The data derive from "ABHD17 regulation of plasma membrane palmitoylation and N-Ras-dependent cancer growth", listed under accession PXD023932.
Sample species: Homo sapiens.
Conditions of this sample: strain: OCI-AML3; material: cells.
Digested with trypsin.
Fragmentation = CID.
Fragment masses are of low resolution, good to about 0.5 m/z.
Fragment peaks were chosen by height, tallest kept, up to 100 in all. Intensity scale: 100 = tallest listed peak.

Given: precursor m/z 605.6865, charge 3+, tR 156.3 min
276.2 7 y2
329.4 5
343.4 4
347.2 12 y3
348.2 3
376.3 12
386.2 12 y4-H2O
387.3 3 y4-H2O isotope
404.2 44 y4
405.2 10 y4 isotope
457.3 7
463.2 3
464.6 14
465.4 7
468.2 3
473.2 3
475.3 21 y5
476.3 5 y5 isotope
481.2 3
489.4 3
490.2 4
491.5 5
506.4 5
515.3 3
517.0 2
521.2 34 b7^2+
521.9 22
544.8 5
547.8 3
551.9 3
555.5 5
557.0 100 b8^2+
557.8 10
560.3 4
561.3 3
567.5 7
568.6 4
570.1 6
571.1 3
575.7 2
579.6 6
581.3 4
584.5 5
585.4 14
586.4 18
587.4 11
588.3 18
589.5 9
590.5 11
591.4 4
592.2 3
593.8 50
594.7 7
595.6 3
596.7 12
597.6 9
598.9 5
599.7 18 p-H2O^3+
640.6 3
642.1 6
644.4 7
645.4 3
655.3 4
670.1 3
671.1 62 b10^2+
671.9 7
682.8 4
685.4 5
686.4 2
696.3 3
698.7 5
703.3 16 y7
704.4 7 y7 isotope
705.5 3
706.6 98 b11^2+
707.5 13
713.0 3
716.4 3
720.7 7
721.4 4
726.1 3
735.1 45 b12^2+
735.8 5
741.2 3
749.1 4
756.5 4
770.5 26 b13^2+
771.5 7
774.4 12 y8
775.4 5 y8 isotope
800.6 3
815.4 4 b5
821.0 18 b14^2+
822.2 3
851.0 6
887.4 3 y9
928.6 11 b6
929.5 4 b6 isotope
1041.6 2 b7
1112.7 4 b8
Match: [TMT6plex]-LTLEELLAVEAGATR
Confidence: almost certain
Other contenders: nothing close
Mass error: +1.3 ppm
Bonds covered: 9 of 14
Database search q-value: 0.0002
Protein match: U8 snoRNA-decapping enzyme (NUDT16, Q96DE0)
Location: 115-129
Taxon: Homo sapiens
Order taken from the database: L1-E5, V9-E10